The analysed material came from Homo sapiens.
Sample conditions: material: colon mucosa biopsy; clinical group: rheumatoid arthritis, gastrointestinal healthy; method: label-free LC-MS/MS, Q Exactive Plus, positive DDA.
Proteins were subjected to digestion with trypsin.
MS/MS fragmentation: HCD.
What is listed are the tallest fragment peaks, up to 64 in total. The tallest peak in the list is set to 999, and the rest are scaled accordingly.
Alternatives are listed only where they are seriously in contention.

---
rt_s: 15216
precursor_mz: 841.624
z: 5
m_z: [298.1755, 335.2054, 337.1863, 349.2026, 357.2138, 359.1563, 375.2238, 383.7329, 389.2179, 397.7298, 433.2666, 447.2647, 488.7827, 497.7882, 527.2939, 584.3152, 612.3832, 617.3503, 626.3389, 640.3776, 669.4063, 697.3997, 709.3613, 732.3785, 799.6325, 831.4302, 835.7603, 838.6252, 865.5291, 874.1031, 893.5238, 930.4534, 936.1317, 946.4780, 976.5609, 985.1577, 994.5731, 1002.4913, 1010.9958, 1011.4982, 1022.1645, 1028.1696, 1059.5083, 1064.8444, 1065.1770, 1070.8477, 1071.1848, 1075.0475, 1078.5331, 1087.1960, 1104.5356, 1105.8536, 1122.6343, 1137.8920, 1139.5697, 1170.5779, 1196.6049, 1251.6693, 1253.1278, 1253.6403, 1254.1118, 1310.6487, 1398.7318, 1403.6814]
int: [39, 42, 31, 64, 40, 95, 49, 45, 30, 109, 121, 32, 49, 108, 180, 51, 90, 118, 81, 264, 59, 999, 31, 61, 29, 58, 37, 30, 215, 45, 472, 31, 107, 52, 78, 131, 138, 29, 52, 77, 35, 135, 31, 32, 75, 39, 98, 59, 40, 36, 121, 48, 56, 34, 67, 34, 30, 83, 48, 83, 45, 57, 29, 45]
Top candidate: LREQLGPVTQEFWDNLEKETEGLRQEMSKDLEEVK
Match confidence: 0.99
Molecular formula: C182H291N49O63S | Monoisotopic mass: 4203.0794 Da | Intensity explained: 86% | Protein: Apolipoprotein A-I (APOA1, P02647) | Location: 84-118 | Protein's organism: Homo sapiens | Neutral mass: 4203.084 Da
What each peak is:
- b6, 697.40
- b8, 893.52
- b5, 640.38
- a8, 865.53
- b4, 527.29
- b9, 994.57
- y25^3, 1028.17
- y24^3, 985.16
- y27^3, 1104.54
- y5, 617.35
- b7^2, 397.73
- b9^2, 497.79
- y23^3, 936.13
- y26^3 isotope, 1071.18
- internal TQE, 359.16
- a5, 612.38
- b11, 1251.67
- y21^2 isotope, 1253.64
- b11^2, 626.34
- b9-H2O, 976.56
- y17^2 isotope, 1011.50
- y19^2, 1139.57
- b6^2, 349.20
- y6, 732.38
- a6, 669.41
- y18^2, 1075.05
- y14^2, 831.43
- y22^2, 1310.65
- b10, 1122.63
- y17^2, 1011.00
- y16^2, 946.48
- b9-H2O^2, 488.78
- y3, 375.22
- y21^2, 1253.13
- y22^3, 874.10
- y23^2, 1403.68
- y3-H2O, 357.21
- y9, 1078.53
- internal PVT, 298.18
- y26^3, 1070.85
- y21^3, 835.76
- b8^2, 447.26
- b7-NH3^2, 389.22
- b12, 1398.73
- y17-NH3^2, 1002.49